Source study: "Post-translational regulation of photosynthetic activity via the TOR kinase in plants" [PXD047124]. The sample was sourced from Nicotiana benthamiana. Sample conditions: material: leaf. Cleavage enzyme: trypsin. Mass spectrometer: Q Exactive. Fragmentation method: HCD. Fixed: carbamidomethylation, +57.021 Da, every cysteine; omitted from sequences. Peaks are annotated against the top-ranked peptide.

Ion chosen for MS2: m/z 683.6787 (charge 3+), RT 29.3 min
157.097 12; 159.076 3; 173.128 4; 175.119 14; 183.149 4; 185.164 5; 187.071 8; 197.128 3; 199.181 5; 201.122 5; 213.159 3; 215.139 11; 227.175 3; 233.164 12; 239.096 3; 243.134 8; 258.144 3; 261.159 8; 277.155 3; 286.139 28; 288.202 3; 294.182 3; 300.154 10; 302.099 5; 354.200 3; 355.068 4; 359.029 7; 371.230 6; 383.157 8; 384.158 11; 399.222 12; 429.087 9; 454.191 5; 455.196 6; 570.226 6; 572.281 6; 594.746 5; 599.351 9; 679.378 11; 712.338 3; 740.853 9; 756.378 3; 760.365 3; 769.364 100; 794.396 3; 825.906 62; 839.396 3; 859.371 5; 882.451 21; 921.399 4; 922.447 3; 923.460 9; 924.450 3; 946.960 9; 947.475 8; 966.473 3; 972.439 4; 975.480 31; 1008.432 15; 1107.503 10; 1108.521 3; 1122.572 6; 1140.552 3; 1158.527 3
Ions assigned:
  175.12 y1
  288.20 y2
  679.38 y5
  794.40 y6
  712.34 y11^2
  740.85 y12^2
  769.36 y13^2
  825.91 y14^2
  882.45 y15^2
  946.96 y16^2
  975.48 y17^2
  157.10 b2
  286.14 b3
  399.22 b4
  760.37 y13-H2O^2
  966.47 y17-H2O^2
  258.14 a3
  371.23 a4
  159.08 internal-GE-CO
  185.16 internal-VL-CO
  187.07 internal-GE
  199.18 internal-LI-CO
  213.16 internal-VL
  215.14 internal-EL-CO
  227.18 internal-LI
  243.13 internal-EL
  300.15 internal-GEL
Ranking:
* VGELIGGSQREEDYEVLR (almost certain)
Chemical formula: C87H141N25O32 | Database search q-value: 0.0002 | Residues the ladder does not order: S8-E12, Y14-V16